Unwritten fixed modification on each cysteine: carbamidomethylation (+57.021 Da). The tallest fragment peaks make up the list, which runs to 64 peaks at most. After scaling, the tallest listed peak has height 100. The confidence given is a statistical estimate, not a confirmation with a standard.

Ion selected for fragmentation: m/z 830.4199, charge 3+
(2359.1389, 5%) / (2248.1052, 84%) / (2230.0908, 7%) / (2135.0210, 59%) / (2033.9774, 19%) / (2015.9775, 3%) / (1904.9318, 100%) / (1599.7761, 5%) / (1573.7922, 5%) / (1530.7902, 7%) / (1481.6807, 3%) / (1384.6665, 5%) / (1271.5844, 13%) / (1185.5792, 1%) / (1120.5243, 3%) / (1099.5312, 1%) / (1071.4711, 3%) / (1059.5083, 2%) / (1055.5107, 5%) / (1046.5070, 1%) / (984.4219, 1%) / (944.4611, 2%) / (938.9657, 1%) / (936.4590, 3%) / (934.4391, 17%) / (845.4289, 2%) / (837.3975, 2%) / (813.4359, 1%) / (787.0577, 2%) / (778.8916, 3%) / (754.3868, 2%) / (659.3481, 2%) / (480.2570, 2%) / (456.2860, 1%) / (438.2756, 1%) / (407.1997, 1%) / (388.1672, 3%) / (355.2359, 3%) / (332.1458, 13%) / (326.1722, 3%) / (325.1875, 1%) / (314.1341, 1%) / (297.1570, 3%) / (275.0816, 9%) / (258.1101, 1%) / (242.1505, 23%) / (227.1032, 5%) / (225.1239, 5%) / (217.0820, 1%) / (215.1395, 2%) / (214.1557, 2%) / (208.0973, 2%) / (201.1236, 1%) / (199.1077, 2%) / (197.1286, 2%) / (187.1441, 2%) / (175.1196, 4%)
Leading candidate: LQLTEPGLRPALESSCQEFSAR (90%)
Modifications: only the fixed ones | Chemical formula: C106H173N31O36S | Monoisotopic mass: 2488.2380 Da | Explained intensity: 74% | Backbone bonds with an ion: 8 of 21 | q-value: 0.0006 | Taxon: Enterobacter cloacae | Measured neutral mass: 2488.238 Da
Fragment annotation: y(1) at 175.12, y(4) at 480.26, y(8) at 984.42, y(13) at 1481.68, y(17) at 1904.93, y(18) at 2033.98, y(19) at 2135.02, y(20) at 2248.11, b(2) at 242.15, b(3) at 355.24, b(4) at 456.29, y(17)-17^2 at 944.46, y(18)-18 at 2015.98, y(19)-17^2 at 1059.51, y(20)-18 at 2230.09, y(21)-17 at 2359.14, b(2)-17 at 225.12, b(4)-18 at 438.28, a(2) at 214.16, LT-28 internal at 187.14, LT-18 internal at 197.13, EP-28 internal at 199.11, LT internal at 215.14, ES internal at 217.08, EP internal at 227.10, QE internal at 258.11

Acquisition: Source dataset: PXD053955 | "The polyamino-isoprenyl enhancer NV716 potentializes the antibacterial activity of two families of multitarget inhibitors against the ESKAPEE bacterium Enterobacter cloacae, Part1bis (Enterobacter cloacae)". The sample material stems from Enterobacter cloacae. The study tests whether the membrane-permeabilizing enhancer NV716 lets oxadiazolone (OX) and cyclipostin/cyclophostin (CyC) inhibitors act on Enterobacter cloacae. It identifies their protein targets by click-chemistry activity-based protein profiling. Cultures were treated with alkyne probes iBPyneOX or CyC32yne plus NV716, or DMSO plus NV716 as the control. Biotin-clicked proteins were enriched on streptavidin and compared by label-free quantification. Sample details: strain: ATCC 23355; material: cell lysate; extract: streptavidin enrichment of click-labelled proteins. enzyme=trypsin. The instrument was Q Exactive Plus. Fragment peaks have been charge-reduced to 1+ wherever their charge could be determined.